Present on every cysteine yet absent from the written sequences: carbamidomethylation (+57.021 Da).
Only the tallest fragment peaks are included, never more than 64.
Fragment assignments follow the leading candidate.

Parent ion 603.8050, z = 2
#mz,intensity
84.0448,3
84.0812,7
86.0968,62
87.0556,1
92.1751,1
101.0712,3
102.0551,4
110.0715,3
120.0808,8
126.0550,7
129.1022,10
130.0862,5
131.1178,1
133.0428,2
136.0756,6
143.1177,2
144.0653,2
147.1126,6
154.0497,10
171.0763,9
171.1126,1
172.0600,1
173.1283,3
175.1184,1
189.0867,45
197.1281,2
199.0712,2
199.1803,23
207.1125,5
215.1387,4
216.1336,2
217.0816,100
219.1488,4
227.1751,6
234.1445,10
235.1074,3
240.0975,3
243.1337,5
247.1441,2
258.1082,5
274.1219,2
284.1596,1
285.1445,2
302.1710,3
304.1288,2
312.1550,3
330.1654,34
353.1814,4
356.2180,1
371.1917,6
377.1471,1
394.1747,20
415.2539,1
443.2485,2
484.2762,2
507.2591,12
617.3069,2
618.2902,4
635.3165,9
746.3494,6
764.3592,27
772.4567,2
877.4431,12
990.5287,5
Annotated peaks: 147.1126 = y1+ +K; 234.1445 = y2+ +S; 394.1747 = y3+ +C; 507.2591 = y4+ +L; 635.3165 = y5+ +Q; 764.3592 = y6+ +E; 877.4431 = y7+ +I; 990.5287 = y8+ +L; 217.0816 = b2+ +SE; 330.1654 = b3+ +L; 443.2485 = b4+ +I; 129.1022 = y1-H2O+; 130.0862 = y1-NH3+; 216.1336 = y2-H2O+; 377.1471 = y3-NH3+; 617.3069 = y5-H2O+; 618.2902 = y5-NH3+; 746.3494 = y6-H2O+; 199.0712 = b2-H2O+; 312.1550 = b3-H2O+; 189.0867 = a2+; 302.1710 = a3+; 415.2539 = a4+; 199.1803 = internal LI-CO; 215.1387 = internal EL-CO; 227.1751 = internal LI; 240.0975 = internal EQ-H2O; 243.1337 = internal EL; 258.1082 = internal EQ; 274.1219 = internal LC; 353.1814 = internal IEQ-H2O; 356.2180 = internal ELI; 371.1917 = internal IEQ; 484.2762 = internal LIEQ; 84.0448 = immonium E-H2O; 84.0812 = immonium K-NH3; 86.0968 = immonium L/I; 101.0712 = immonium Q; 102.0551 = immonium E; 133.0428 = immonium C(cam)
Best hit: SELIEQLCSK
Match confidence: almost certain
Formula: C50H87N13O19S
Precursor mass error: -0.6 ppm
Share of listed intensity explained: 85%
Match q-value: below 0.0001
Organism: Aliivibrio salmonicida
Residues whose order the peaks leave open: S1-E2

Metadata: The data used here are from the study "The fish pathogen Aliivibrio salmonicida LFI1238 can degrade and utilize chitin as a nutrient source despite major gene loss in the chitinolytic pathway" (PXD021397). Derived from Aliivibrio salmonicida LFI1238. Conditions of this sample: strain: LFI1238; medium: minimal medium with 1% beta-chitin as sole carbon source; time: mid-exponential phase. For digestion, trypsin was used. MS instrument: Q Exactive | fragmentation: HCD.